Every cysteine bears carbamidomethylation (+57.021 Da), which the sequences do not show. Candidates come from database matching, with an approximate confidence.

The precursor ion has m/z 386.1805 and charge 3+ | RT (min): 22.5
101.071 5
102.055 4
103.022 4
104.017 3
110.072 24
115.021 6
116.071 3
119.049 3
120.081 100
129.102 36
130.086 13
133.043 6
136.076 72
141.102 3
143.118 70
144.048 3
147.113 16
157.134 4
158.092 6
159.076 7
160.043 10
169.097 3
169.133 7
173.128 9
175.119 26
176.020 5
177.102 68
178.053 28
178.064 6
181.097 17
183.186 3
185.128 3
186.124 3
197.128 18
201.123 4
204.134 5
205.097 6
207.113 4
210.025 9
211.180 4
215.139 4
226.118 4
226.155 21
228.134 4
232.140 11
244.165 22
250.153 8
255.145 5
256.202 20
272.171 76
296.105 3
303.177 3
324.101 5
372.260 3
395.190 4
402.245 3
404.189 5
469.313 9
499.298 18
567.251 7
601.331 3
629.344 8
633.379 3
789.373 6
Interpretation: GFYCCPKPK - confident, 99%
Mods: only the fixed ones | Formula: C52H77N13O13S2 | Monoisotopic mass: 1155.5205 Da | Mass error: -0.7 ppm | Bonds covered: 7 of 8 | From protein: VWFA domain-containing protein (BOX15_Mlig022224g1, A0A267GJ37) | Organism: Macrostomum lignano | Residues the ladder does not order: G1-F2
Peak labels: 120.081 F immonium; 129.102 y1-H2O; 130.086 y1-NH3; 133.043 C(cam) immonium; 136.076 Y immonium; 147.113 y1; 177.102 a2; 205.097 b2; 226.155 y2-H2O; 244.165 y2; 372.260 y3; 395.190 y6++; 469.313 y4; 629.344 y5; 789.373 y6

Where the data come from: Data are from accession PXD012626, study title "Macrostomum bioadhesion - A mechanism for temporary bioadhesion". Sample from Macrostomum lignano. Sample conditions: strain: DV1; material: adhesive footprints. Digestion enzyme: trypsin. The fragmentation method was HCD, and the measurements were made on Q Exactive.